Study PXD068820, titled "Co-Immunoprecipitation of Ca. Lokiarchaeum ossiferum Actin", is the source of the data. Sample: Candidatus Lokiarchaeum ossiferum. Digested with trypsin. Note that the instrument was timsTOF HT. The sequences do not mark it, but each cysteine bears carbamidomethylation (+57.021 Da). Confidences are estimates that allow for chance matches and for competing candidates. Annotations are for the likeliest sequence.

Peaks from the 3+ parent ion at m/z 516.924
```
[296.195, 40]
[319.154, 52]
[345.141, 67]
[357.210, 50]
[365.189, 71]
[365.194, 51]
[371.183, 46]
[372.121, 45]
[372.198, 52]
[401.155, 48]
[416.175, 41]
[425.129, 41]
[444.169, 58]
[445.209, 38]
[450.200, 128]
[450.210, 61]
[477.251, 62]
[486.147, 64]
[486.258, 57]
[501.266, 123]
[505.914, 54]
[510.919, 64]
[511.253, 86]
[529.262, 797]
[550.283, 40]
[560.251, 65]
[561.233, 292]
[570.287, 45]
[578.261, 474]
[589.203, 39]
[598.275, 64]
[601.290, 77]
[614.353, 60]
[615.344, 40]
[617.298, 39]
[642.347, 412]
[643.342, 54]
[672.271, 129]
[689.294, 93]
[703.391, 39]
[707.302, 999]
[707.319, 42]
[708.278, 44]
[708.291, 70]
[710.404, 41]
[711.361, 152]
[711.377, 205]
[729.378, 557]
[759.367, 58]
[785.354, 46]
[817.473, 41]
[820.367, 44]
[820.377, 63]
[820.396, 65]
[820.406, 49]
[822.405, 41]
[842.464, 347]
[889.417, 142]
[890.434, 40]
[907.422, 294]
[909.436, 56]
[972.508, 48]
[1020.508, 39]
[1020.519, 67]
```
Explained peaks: [(450.200, "y4"), (578.261, "y5 +Q"), (707.302, "y6 +E"), (820.396, "y7 +L"), (907.422, "y8 +S"), (1020.508, "y9 +L"), (416.175, "b4"), (529.262, "b5 +I"), (642.347, "b6 +L"), (729.378, "b7 +S"), (365.194, "b7^2"), (842.464, "b8 +L"), (486.258, "b9^2 +E"), (550.283, "b10^2 +Q"), (560.251, "y5-H2O"), (561.233, "y5-NH3"), (689.294, "y6-H2O"), (889.417, "y8-H2O"), (445.209, "y8-H2O^2"), (711.361, "b7-H2O"), (477.251, "b9-H2O^2"), (501.266, "a5"), (614.353, "a6"), (510.919, "precursor-H2O^3"), (511.253, "precursor-NH3^3")]
Suggested sequence: KDDGILSLEQMDGK
Estimated probability: 99%
PTMs: none
Molecular formula: C64H109N17O25S
Share of listed intensity explained: 71%
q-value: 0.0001
Neutral mass: 1547.750 Da